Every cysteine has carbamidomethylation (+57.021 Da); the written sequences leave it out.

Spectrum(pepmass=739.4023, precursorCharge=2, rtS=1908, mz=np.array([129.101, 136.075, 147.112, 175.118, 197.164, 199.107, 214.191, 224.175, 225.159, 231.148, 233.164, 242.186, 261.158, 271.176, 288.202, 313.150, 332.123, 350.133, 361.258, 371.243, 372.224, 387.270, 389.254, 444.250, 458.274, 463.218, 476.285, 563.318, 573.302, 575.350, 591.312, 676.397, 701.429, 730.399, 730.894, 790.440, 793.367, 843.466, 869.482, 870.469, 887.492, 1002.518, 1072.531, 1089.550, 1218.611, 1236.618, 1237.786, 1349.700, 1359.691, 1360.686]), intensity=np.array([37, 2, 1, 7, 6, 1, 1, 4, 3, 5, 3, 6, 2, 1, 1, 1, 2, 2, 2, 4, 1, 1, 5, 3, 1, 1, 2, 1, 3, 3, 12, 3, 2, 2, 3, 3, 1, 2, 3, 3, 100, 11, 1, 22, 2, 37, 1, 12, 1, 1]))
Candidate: KLFSDPNTSTVLR - 99%
Modifications: none
Matched intensity: 82%
Protein match: RagB/SusD domain protein (Fjoh_2712, A5FGD1)
Labelled peaks: 175.118: y1; 288.202: y2; 387.270: y3; 575.350: y5; 676.397: y6; 790.440: y7; 887.492: y8; 444.250: y8^2+; 1002.518: y9; 1089.550: y10; 1236.618: y11; 1349.700: y12; 242.186: b2; 389.254: b3; 476.285: b4; 591.312: b5; 271.176: y2-NH3; 869.482: y8-H2O; 870.469: y8-NH3; 1072.531: y10-NH3; 1218.611: y11-H2O; 224.175: b2-H2O; 225.159: b2-NH3; 371.243: b3-H2O; 372.224: b3-NH3; 458.274: b4-H2O; 573.302: b5-H2O; 214.191: a2; 361.258: a3; 563.318: a5; 730.399: prec-H2O^2+; 730.894: prec-NH3^2+; 233.164: internal LF-CO; 261.158: internal LF; 313.150: internal PNT; 332.123: internal FSD-H2O; 350.133: internal FSD; 463.218: internal LFSD

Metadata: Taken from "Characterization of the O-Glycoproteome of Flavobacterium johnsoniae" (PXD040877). The origin of the sample is Flavobacterium johnsoniae UW101. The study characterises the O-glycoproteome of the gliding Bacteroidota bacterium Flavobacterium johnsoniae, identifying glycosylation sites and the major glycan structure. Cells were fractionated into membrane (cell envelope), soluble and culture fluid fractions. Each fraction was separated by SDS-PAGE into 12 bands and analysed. Experimental condition: strain: UW101; extract: SDS-PAGE gel bands, trypsin digest. Digestion protease: trypsin. The data come from Orbitrap Fusion Lumos.